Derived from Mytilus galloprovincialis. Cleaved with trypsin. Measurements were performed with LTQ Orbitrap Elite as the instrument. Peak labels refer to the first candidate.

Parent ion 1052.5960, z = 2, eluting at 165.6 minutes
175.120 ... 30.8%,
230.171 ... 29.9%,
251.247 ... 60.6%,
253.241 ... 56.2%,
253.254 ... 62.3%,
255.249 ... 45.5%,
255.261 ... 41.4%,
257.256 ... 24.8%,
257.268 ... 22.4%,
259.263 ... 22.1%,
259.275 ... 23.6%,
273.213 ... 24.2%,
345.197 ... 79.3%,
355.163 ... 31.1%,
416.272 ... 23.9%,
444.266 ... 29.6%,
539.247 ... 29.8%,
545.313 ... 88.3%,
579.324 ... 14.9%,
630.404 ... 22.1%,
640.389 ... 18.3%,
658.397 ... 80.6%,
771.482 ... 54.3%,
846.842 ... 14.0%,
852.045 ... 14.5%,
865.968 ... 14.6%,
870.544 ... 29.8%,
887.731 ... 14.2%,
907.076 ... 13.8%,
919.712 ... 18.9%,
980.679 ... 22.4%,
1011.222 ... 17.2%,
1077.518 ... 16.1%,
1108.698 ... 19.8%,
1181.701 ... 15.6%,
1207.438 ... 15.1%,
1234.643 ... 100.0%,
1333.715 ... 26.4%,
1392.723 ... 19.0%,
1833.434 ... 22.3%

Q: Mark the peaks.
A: 175.120 (y1), 579.324 (y5), 1234.643 (y11), 1333.715 (y12), 345.197 (b1), 444.266 (b2), 545.313 (b3), 658.397 (b4), 771.482 (b5), 870.544 (b6), 640.389 (b4-H2O), 416.272 (a2), 630.404 (a4), 355.163 (PEQ internal), 230.171 (tag ion)

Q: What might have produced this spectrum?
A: [+229.1629]-DVTLLVPEQTTVGSFIR - near certain, 99%

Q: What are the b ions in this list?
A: b1, b2, b3, b4, b5 and b6.

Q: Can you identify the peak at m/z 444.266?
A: m/z 444.266 is assigned as b2, that is, the first 2 residues (DV), charge 1+.